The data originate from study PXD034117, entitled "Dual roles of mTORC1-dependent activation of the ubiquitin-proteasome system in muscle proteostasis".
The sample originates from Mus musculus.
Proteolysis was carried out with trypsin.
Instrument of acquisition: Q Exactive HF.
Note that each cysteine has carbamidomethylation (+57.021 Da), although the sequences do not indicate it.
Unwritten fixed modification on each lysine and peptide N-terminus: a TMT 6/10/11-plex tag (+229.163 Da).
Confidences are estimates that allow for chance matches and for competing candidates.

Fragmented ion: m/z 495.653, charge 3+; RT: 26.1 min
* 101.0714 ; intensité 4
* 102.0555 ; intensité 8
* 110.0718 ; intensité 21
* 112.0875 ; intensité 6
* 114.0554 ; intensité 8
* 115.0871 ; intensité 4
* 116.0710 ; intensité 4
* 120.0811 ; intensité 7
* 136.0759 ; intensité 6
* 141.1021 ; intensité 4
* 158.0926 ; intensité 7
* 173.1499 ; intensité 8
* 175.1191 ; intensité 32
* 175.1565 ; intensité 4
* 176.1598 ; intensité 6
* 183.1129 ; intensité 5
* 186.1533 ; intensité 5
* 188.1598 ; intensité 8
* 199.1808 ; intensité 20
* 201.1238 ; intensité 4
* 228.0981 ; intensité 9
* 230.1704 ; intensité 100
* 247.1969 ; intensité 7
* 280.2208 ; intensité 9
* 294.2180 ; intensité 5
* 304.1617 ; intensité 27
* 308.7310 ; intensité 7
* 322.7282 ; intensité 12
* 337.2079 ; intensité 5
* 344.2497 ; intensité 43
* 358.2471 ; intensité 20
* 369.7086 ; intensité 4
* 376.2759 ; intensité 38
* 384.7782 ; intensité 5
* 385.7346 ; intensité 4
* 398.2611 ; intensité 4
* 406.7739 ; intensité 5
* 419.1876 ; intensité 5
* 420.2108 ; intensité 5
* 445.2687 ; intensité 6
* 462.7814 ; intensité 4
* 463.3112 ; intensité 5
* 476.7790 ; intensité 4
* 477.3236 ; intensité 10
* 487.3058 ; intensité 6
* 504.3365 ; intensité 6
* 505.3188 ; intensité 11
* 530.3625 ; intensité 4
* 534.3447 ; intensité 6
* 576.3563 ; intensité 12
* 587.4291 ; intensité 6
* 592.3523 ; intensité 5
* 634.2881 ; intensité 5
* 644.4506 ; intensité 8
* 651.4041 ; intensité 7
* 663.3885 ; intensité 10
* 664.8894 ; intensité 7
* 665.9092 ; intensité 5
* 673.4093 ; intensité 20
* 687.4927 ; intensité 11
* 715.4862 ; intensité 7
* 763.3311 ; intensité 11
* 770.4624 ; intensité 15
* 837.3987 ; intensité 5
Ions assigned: 376.2759 -> y1, 505.3188 -> y2, 576.3563 -> y3, 673.4093 -> y4, 337.2079 -> y4^2+, 770.4624 -> y5, 385.7346 -> y5^2+, 587.4291 -> b1, 294.2180 -> b1^2+, 644.4506 -> b2, 322.7282 -> b2^2+, 715.4862 -> b3, 358.2471 -> b3^2+, 406.7739 -> b4^2+, 487.3058 -> y2-18, 398.2611 -> b4-17^2+, 687.4927 -> a3, 102.0555 -> immonium E, 230.1704 -> tag ion
Call: KGAPPAEK
Confidence: very strong
Calculated mass: 1483.9331 Da; Intensity explained: 44%; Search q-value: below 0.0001; Protein match: Guanine nucleotide-exchange factor SEC12 (Preb, Q9WUQ2); Organism: Mus musculus; Neutral mass: 1483.937 Da; Order not shown by the fragments: none